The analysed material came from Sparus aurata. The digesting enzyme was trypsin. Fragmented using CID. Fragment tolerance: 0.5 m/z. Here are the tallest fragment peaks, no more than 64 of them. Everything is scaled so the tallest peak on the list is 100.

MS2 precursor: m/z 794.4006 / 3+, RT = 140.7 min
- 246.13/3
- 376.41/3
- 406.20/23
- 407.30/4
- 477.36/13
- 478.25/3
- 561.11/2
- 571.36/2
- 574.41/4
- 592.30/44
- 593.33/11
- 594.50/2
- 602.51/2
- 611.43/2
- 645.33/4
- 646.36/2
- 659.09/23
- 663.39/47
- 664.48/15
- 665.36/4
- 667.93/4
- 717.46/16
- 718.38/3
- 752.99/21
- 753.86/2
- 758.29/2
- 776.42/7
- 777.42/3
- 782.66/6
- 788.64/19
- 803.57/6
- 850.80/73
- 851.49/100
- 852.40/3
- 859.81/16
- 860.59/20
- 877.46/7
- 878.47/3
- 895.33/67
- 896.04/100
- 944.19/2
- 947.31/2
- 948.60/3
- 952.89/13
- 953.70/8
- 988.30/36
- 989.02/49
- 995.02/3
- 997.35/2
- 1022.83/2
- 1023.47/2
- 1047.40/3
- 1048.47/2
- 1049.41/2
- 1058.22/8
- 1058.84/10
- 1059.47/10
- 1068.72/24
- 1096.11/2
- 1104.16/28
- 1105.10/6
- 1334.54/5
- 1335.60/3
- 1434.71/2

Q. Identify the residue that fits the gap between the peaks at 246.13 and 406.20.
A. gap=160.07; residue=cysteine (C) with carbamidomethylation; residue mass=160.03

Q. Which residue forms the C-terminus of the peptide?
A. R, arginine.

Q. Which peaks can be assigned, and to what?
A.
y2+ 246.13
y3+ 406.20
y3+ iso1 407.30
y4+ 477.36
y4+ iso1 478.25
y5-H2O+ 574.41
y5+ 592.30
y5+ iso1 593.33
y6-H2O+ 645.33
y6-H2O+ iso1 646.36
b10-H2O++ 659.09
y6+ 663.39
y6+ iso1 664.48
b10++ 667.93
b11++ 717.46
b12++ 752.99
y7+ 776.42
y7+ iso1 777.42
parent-H2O+++ 788.64
b13++ 803.57
b14++ 859.81
y8+ 877.46
y8+ iso1 878.47
b15++ 895.33
b16-H2O++ 944.19
y9+ 948.60
b17++ 988.30
y10+ 1047.40
y10+ iso1 1048.47
b7+ 1049.41
b18-H2O++ 1059.47
b18++ 1068.72
b19++ 1104.16
b10+ 1334.54
b10+ iso1 1335.60

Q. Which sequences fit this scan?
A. (tmt)-DDLFNTNATIVATLADAC(cam)AR
Chance of being right: 99%
Not ruled out: -

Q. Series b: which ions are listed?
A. b7, b10, b11, b12, b13, b14, b15, b17, b18 and b19.

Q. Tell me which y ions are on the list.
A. y2, y3, y4, y5, y6, y7, y8, y9 and y10.